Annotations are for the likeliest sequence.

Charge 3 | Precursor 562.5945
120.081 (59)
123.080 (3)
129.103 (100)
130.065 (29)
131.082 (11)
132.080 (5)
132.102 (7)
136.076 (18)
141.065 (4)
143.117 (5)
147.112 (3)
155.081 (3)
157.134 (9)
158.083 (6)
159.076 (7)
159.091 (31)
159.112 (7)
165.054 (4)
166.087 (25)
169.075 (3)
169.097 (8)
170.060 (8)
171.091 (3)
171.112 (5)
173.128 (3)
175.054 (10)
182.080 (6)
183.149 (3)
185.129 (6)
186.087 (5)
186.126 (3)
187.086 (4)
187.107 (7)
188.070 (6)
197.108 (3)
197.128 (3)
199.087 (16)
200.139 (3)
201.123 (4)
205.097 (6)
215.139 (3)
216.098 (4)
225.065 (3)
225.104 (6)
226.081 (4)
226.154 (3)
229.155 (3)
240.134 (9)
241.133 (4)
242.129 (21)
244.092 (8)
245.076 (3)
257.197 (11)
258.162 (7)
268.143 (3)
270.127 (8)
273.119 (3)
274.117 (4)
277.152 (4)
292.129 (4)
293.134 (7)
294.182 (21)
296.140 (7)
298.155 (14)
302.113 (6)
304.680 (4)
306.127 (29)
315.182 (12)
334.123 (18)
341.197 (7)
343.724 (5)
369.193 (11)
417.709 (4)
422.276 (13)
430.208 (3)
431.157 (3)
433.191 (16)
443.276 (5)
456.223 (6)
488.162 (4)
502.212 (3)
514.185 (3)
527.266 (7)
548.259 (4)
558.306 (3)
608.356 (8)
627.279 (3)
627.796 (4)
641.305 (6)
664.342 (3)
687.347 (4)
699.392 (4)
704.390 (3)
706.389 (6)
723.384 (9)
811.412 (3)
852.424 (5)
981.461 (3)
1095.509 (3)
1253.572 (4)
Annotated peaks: 166.087: y1; 294.182: y2; 422.276: y3; 608.356: y4; 304.680: y4²⁺; 723.384: y5; 852.424: y6; 981.461: y7; 1095.509: y8; 548.259: y8²⁺; 1253.572: y10; 334.123: b2; 433.191: b3; 277.152: y2-NH3; 417.709: y6-H2O²⁺; 369.193: b3-CH4SO; 456.223: b4-CH4SO; 502.212: b4-H2O; 641.305: b6-CH4SO; 306.127: a2; 273.119: int(SAN); 430.208: int(DWK); 431.157: int(EDW); 443.276: int(WKK); 488.162: int(NEED); 558.306: int(DWKK); 120.081: imm. F; 159.091: imm. W
Peptide call: M[Oxidation]WVSANEEDWKKF (0.99)
Matched intensity: 36%
Bond coverage: 10 of 12
Precursor neutral mass: 1684.762 Da

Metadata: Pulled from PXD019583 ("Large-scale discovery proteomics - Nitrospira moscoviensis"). The sample under study is from Nitrospira moscoviensis. Experimental condition: strain: M-1; genome: NZ_CP011801.1; material: cells; medium: NOB mineral salts medium with nitrite; setting: membrane bioreactor, steady state; extract: membrane protein fraction (DDM solubilised). The proteins had been digested by chymotrypsin. What were the spectra measured on? Q Exactive.